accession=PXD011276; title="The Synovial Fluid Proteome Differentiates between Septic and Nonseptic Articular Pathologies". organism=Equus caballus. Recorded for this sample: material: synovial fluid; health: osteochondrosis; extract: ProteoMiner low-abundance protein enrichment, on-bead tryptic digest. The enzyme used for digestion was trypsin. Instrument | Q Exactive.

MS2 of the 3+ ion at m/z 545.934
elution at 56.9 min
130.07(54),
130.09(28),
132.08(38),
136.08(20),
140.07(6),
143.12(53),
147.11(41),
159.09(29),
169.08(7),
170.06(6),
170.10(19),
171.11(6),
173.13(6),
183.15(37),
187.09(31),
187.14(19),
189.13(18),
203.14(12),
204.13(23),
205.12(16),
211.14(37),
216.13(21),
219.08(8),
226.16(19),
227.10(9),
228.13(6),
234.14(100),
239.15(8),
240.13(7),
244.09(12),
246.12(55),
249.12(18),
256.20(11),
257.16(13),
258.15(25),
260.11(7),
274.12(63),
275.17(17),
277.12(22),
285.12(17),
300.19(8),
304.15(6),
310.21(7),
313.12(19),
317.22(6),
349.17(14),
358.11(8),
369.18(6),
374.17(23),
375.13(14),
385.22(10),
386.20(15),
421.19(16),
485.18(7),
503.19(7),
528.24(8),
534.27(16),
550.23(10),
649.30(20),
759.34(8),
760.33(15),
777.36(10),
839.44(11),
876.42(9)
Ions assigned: y1 = 147.11, y2 = 275.17, y4 = 534.27, y5 = 649.30, y6 = 777.36, y7 = 876.42, b2 = 274.12, b3 = 421.19, b4 = 550.23, y1-NH3 = 130.09, y2-H2O = 257.16, y2-NH3 = 258.15, y3-H2O = 385.22, y3-NH3 = 386.20, y6-H2O = 759.34, y6-NH3 = 760.33, a2 = 246.12, internal PLV = 310.21, internal FEP = 374.17, internal QDM = 375.13, internal QDMQ = 503.19, W immonium = 159.09
Interpretation: SWFEPLVQDMQQK - 99%
PTMs: none
Molecular formula: C74H110N18O22S
Monoisotopic mass: 1634.7763 Da
Explained intensity: 37%
Bonds covered: 9 of 12
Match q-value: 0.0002
Protein match: Apolipoprotein E (APOE, F6VBP9)
Location: 267-279
Taxon: Equus caballus
Neutral mass: 1634.780 Da